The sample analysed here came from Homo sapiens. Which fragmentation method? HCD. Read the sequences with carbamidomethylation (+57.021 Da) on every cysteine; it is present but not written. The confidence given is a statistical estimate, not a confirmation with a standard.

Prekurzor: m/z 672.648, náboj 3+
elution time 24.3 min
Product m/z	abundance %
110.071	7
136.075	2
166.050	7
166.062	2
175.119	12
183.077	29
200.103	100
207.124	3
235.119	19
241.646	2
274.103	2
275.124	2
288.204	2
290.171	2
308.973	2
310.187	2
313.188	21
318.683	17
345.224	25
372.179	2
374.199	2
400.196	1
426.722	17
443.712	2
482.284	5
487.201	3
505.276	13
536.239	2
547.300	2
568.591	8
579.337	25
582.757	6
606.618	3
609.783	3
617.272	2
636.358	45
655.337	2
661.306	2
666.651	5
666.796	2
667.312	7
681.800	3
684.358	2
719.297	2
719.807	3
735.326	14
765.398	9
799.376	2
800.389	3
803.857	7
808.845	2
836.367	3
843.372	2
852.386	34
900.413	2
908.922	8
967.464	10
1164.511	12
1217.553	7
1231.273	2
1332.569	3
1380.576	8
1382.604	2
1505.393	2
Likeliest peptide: AQLPHHDSYDSEGPHGLR
Estimated confidence: 99%
Share of listed intensity explained: 87% | Bond coverage: 16 of 17 | Source protein: Gamma-glutamylaminecyclotransferase (GGACT, Q9BVM4)
Peak annotations:
- H immonium, 110.071
- Y immonium, 136.075
- y1, 175.119
- b2-NH3, 183.077
- b2, 200.103
- int PH-CO, 207.124
- int PH, 235.119
- y4++, 241.646
- int SEG, 274.103
- int HH, 275.124
- y2, 288.204
- y5++, 290.171
- b3, 313.188
- y6++, 318.683
- y3, 345.224
- int PHH, 372.179
- y7-H2O++, 374.199
- b7++, 400.196
- y8++, 426.722
- b8++, 443.712
- y4, 482.284
- b5, 547.300
- y15+++, 568.591
- y5, 579.337
- b10++, 582.757
- b11-H2O++, 617.272
- y6, 636.358
- precursor-H2O+++, 666.651
- y12++, 666.796
- b6, 684.358
- y13++, 735.326
- y7, 765.398
- y14++, 803.857
- b15++, 836.367
- y15-H2O++, 843.372
- y15++, 852.386
- y16-NH3++, 900.413
- y16++, 908.922
- y9, 967.464
- b10, 1164.511
- y11, 1217.553
- b12, 1380.576